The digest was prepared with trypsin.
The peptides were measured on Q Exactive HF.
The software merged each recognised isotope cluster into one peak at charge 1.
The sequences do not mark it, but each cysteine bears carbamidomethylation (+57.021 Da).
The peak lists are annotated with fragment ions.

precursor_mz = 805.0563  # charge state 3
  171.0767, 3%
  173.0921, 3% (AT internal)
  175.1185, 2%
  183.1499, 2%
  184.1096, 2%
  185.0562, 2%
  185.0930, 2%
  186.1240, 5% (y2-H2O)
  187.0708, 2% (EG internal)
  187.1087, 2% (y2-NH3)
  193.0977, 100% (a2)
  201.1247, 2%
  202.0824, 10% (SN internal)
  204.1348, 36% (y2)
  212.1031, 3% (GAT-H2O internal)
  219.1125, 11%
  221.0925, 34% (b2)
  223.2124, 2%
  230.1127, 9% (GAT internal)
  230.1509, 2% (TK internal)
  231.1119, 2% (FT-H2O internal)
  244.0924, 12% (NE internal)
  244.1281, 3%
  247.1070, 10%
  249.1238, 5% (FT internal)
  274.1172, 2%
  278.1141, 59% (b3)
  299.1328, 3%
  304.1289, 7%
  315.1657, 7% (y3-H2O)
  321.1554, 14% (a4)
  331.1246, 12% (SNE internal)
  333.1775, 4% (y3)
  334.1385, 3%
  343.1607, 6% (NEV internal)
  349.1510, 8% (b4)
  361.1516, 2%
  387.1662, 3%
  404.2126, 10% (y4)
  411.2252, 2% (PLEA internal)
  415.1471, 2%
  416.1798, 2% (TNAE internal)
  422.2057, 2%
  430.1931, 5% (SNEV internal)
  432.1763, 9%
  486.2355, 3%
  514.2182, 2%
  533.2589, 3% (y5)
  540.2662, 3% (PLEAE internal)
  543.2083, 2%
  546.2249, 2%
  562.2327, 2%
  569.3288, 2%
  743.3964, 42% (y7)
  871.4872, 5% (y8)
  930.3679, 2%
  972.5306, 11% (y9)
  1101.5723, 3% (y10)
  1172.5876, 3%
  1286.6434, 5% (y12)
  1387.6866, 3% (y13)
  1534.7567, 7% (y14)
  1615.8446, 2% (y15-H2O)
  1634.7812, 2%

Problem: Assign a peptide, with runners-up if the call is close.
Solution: GYGATSNEVFTNAETKPLEAEGK (confidence 99%)